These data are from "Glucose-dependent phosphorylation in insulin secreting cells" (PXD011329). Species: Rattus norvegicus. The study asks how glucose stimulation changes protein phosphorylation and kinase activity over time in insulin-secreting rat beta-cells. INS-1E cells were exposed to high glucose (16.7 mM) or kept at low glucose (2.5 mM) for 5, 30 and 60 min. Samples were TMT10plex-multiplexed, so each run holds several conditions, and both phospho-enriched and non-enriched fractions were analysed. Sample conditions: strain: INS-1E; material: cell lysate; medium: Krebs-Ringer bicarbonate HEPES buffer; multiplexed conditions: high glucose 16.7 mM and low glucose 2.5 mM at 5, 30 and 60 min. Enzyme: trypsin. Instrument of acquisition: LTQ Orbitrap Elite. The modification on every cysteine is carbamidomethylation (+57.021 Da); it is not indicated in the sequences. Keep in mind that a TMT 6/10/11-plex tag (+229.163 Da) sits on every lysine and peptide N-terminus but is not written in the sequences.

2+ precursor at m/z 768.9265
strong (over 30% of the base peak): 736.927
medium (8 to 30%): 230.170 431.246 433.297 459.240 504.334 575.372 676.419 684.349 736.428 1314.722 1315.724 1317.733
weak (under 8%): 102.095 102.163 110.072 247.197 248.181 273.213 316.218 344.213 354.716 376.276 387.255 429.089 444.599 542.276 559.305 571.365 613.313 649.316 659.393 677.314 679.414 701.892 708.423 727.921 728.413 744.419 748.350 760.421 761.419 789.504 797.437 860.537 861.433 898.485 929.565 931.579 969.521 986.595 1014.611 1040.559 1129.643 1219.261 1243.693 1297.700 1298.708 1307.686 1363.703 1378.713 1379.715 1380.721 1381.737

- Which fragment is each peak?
  230.170,cleaved tag
316.218,a1+
344.213,b1+
376.276,y1+
431.246,a2+
433.297,y2+
459.240,b2+
504.334,y3+
542.276,b3-CH4SO+
575.372,y4+
613.313,b4-CH4SO+
649.316,a4+
659.393,y5-NH3+
676.419,y5+
677.314,b4+
684.349,b5-CH4SO+
736.927,precursor-CH4SO++
748.350,b5+
789.504,y6+
797.437,b6-CH4SO+
860.537,y7+
861.433,b6+
898.485,b7-CH4SO+
931.579,y8+
969.521,b8-CH4SO+
1014.611,y9-CH4SO+
1040.559,b9-CH4SO+
1129.643,y10-CH4SO+

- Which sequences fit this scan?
  NDM[Oxidation]AALTAAGK
How sure: almost certain

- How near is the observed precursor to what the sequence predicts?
  The expected m/z is 768.9264, making the error +0.1 ppm.

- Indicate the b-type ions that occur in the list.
  b1, b2, b4, b5 and b6.